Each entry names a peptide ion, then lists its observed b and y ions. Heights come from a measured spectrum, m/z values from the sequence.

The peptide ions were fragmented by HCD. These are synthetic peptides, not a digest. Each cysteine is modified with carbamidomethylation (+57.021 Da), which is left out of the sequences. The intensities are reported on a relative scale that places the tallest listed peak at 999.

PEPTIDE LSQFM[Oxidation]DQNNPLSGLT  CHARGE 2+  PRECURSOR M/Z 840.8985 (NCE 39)
120.066 : 470 [y1]
201.123 : 662 [b2]
233.150 : 614 [y2]
329.182 : 831 [b3]
476.250 : 578 [b4]
587.340 : 445 [y6]
623.286 : 674 [b5]
738.313 : 541 [b6]
866.371 : 481 [b7]
980.414 : 373 [b8]
1094.457 : 999 [b9]

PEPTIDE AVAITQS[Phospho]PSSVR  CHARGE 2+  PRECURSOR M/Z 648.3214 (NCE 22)
171.113 : 180 [b2]
175.119 : 80 [y1]
242.150 : 440 [b3]
274.187 : 40 [y2]
355.234 : 310 [b4]
456.282 : 130 [b5]
471.208 : 140 [y8²⁺]
527.750 : 370 [y9²⁺]
545.304 : 190 [y5]
563.269 : 689 [y10²⁺]
584.340 : 60 [b6]
612.803 : 50 [y11²⁺]
712.303 : 280 [y6]
751.339 : 40 [b7]
840.361 : 140 [y7]
941.409 : 999 [y8]
1054.493 : 200 [y9]
1125.530 : 240 [y10]

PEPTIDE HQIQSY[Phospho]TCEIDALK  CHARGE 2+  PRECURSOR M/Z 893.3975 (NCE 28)
147.113 : 310 [y1]
260.197 : 340 [y2]
266.125 : 999 [b2]
331.234 : 430 [y3]
379.209 : 450 [b3]
446.261 : 280 [y4]
507.267 : 320 [b4]
559.345 : 70 [y5]
614.229 : 110 [b9²⁺]
670.771 : 60 [b10²⁺]
728.284 : 80 [b11²⁺]
837.329 : 80 [b6]
848.418 : 80 [y7]
1227.450 : 200 [b9]
1279.528 : 340 [y10]
1340.534 : 80 [b10]
1455.561 : 100 [b11]
1520.670 : 599 [y12]
1526.598 : 160 [b12]
1639.682 : 80 [b13]